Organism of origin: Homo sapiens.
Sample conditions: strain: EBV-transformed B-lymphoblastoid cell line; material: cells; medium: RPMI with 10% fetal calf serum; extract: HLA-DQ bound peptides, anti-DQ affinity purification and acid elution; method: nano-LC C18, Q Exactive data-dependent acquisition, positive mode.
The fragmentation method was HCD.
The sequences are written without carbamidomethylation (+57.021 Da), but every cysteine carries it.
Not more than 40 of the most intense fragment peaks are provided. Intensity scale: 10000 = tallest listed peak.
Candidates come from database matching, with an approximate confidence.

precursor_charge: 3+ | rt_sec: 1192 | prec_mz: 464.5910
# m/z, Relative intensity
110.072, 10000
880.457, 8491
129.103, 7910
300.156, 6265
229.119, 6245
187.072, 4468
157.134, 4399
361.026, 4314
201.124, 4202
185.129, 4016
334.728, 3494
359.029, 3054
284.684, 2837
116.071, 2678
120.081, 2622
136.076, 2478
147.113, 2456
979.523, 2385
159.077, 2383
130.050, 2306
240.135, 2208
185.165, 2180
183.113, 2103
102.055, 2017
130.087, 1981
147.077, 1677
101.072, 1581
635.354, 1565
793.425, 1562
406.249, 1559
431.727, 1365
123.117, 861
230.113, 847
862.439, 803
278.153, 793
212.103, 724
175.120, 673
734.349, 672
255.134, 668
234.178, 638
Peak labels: 147.113 [y1 +K] | 278.153 [y2 +M] | 406.249 [y3 +K] | 635.354 [y5 +TQ] | 793.425 [y7 +GT] | 880.457 [y8 +S] | 979.523 [y9 +V] | 229.119 [b2 +ID] | 300.156 [b3 +A] | 129.103 [y1-H2O] | 130.087 [y1-NH3] | 862.439 [y8-H2O] | 431.727 [y8-H2O²⁺] | 201.124 [a2] | 101.072 [Imm-Q]
Likeliest peptide: IDALVSGTTQKMK (very high)
PTMs: none; Backbone bonds with an ion: 9 of 12; Source protein: Protein tweety homolog 2 (TTYH2, Q9BSA4); Residues: 135-147; Taxon: Homo sapiens; Residues whose order the peaks leave open: I1-D2, G7-T8, T9-Q10